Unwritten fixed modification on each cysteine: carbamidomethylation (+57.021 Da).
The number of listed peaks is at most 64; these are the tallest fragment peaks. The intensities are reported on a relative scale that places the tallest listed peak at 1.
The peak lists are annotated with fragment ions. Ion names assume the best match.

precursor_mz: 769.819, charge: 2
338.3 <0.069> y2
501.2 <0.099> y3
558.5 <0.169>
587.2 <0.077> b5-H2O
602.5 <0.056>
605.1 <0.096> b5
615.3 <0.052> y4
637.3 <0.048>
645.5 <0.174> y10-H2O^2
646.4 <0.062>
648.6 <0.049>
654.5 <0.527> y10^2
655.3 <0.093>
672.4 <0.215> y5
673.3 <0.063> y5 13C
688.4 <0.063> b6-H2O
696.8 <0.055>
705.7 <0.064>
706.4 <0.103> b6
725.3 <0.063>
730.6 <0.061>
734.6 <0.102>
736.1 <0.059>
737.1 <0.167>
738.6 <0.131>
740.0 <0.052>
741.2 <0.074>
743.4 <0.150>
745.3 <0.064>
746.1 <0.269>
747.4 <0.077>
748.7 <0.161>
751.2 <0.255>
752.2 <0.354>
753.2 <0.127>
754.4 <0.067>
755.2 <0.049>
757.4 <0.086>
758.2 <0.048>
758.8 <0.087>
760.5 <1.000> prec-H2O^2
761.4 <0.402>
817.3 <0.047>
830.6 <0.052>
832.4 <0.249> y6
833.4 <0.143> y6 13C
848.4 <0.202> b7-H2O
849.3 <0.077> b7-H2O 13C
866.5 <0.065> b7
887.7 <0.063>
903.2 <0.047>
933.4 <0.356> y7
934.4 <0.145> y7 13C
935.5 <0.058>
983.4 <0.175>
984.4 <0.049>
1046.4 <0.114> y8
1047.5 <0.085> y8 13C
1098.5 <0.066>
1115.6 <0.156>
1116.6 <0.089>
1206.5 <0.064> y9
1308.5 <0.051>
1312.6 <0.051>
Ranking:
* TETCLTCGNYYR with an M+1 precursor [30%]
* TETCLTCGN[+0.9840]YYR [5%]
* other [65%]
Observed mass: 1537.623 Da (M+1 peak)

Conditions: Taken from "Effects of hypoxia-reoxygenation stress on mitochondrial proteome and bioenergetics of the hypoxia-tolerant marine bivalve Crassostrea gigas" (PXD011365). The biological source of the sample is Magallana gigas. Conditions of this sample: material: gill mitochondria; extract: phosphoprotein-enriched mitochondrial proteins. Digest: trypsin. MS2 resolution: low (0.5 m/z tolerance).